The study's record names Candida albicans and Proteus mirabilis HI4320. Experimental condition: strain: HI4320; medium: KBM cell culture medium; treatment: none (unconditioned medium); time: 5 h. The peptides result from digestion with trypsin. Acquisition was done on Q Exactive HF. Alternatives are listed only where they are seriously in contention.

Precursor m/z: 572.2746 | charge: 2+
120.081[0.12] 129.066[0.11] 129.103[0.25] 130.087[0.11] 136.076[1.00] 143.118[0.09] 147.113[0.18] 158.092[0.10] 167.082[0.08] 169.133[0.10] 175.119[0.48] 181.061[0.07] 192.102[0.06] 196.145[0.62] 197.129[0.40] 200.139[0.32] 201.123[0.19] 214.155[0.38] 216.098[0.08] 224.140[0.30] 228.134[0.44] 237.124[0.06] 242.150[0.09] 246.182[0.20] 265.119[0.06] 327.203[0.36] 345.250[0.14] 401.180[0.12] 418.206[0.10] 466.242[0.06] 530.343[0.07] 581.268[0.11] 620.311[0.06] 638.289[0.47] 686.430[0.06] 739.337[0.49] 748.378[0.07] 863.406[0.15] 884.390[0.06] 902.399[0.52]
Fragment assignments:
175.12	y1
418.21	y3
581.27	y4
638.29	y5
739.34	y6
902.40	y7
242.15	b2
158.09	y1-NH3
401.18	y3-NH3
884.39	y7-H2O
224.14	b2-H2O
214.16	a2
237.12	int. YT-CO
265.12	int. YT
136.08	imm(Y)
Call: QLYTGYNER, very high
Mods: none | Chemical formula: C50H74N14O17 | Calculated mass: 1142.5356 Da | Precursor error: -0.9 ppm | Explained intensity: 50% | Organism: Proteus mirabilis | Order not fixed by the main ion series: Q1-L2, N7-E8